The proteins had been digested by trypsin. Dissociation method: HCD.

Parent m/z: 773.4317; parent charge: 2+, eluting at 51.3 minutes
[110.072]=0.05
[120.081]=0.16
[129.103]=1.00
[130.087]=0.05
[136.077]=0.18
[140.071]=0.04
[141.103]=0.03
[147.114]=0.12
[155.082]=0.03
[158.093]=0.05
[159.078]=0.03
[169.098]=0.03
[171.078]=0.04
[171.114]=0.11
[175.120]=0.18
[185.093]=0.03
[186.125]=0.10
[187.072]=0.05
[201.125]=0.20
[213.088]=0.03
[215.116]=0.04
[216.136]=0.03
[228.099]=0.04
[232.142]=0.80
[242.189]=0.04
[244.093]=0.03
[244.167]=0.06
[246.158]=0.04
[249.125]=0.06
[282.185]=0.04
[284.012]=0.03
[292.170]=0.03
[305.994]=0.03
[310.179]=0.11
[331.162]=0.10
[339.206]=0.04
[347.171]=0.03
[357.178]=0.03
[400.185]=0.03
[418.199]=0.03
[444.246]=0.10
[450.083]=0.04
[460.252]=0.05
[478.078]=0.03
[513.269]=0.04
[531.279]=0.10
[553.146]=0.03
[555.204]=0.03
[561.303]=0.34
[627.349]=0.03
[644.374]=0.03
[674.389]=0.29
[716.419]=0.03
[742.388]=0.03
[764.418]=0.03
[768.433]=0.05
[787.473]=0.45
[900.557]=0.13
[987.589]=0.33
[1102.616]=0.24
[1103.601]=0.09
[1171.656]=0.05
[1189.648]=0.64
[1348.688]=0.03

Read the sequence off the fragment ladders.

For precursor m/z 773.4317 and charge 2+: neutral mass 1544.849 Da.

y series, reading in from the C-terminus, initial value water plus a proton (19.018):
y1 175.120: +156.102 = R
y2 232.142: +57.022 = G
y3 347.171: +115.029 = D
y4 460.252: +113.081 = L/I
y5 561.303: +101.051 = T
y6 674.389: +113.086 = L/I
y7 787.473: +113.084 = L/I
y8 900.557: +113.084 = L/I
y9 987.589: +87.032 = S
y10 1102.616: +115.027 = D
y11 1189.648: +87.032 = S
Subtracting the last y ion from MH+: 356.21 = unidentified residues

Partial sequence: <356.21>SDSLLLTLDGR. Leu and Ile weigh the same, so both are written L.

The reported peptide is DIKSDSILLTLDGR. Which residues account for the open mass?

- DIK: calculated 356.206, observed 356.21
Calculated mass 1544.841 Da; observed 1544.849 Da.

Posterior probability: 0.99
What each peak is:
- y1, 175.120
- y2, 232.142
- y3, 347.171
- y4, 460.252
- y5, 561.303
- y6, 674.389
- y7, 787.473
- y8, 900.557
- y9, 987.589
- y10, 1102.616
- y11, 1189.648
- b4, 444.246
- y1-NH3, 158.093
- y2-NH3, 215.116
- b3-H2O, 339.206
- a2, 201.125
- internal KS, 216.136
- internal IK, 242.189
- internal KSD, 331.162
- internal KSDS, 418.199